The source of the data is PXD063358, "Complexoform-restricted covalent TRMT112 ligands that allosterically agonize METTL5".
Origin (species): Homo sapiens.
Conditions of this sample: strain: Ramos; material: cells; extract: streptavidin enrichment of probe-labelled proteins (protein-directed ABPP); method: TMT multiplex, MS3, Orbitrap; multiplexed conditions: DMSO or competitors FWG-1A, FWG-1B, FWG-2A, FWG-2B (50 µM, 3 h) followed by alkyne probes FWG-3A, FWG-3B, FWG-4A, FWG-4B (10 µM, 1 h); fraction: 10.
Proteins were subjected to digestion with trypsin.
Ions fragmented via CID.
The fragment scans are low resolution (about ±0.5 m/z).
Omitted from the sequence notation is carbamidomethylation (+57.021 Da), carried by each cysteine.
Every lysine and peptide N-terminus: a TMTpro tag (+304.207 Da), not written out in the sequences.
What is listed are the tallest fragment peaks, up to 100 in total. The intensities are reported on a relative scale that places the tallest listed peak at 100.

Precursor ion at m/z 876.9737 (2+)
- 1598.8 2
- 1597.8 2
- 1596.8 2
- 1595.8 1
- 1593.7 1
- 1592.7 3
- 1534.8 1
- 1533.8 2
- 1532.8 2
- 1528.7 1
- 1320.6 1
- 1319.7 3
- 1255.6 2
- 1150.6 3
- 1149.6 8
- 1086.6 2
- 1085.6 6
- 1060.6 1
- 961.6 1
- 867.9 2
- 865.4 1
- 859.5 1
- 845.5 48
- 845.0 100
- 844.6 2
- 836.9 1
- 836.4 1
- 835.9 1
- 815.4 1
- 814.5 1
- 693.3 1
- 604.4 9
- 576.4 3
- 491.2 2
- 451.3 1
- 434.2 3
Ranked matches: {"EGLPLM(+15.99)VFANWR": "90%"}
Modified residues: oxidation on M6; Molecular formula: C75[13C]7H126N18[15N]2O20S; Calculated monoisotopic mass: 1751.9354 Da; Precursor error: -1.4 ppm; Matched intensity: 16%; Bond coverage: 5 of 11; Protein: Acetyl-CoA carboxylase 1 (ACACA, Q13085); Protein positions: 2036-2047
Labelled peaks:
434.2 → b1
491.2 → b2
576.4 → a3
604.4 → b3
693.3 → y5
814.5 → b5
1060.6 → b7
1149.6 → y9
1150.6 → y9 isotope
1319.7 → y11
1320.6 → y11 isotope